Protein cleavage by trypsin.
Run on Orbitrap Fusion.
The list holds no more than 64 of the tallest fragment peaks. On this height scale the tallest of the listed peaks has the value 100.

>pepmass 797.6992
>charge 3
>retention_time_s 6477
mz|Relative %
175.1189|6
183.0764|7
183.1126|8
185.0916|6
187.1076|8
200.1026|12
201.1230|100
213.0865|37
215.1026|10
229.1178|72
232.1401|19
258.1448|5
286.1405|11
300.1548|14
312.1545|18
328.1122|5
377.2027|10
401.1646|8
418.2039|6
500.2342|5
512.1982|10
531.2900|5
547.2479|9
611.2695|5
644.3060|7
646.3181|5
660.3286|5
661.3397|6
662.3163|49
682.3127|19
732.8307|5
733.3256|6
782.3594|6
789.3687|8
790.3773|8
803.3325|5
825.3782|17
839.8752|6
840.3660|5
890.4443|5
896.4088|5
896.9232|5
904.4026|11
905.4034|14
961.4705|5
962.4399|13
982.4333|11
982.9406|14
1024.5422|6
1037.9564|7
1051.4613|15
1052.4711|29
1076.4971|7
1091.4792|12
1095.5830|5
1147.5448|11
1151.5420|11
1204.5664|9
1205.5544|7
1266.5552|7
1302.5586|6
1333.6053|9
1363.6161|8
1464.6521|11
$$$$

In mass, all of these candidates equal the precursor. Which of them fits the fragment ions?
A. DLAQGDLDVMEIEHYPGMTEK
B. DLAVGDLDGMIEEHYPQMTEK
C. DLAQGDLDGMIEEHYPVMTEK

A - DLAQGDLDVMEIEHYPGMTEK. Matches among the b and y ions: 15 for A, 4 for B and 7 for C.

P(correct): 0.99
Peaks accounted for: 200.10 (internal AQ) | 201.12 (a2) | 229.12 (b2) | 258.14 (y2-H2O) | 300.15 (b3) | 377.20 (y3) | 401.16 (internal GDLD) | 547.25 (y5-H2O) | 644.31 (y6-H2O) | 662.32 (y6) | 732.83 (y12++) | 733.33 (y12++ iso1) | 782.36 (y13++) | 825.38 (y7) | 839.88 (y14++) | 896.41 (y15++) | 905.40 (b16-NH3++) | 962.44 (y8) | 982.43 (y17++) | 982.94 (y17++ iso1) | 1037.96 (y18-NH3++) | 1091.48 (y9) | 1204.57 (y10) | 1333.61 (y11) | 1464.65 (y12)
Probable second peptide in the scan: DVAYADAMIDLGEGR [z=2] - 175.12 (y1) | 215.10 (b2) | 232.14 (y2) | 286.14 (b3) | 418.20 (y4) | 531.29 (y5) | 646.32 (y6) | 890.44 (y8) | 961.47 (y9) | 1076.50 (y10) | 1147.54 (y11)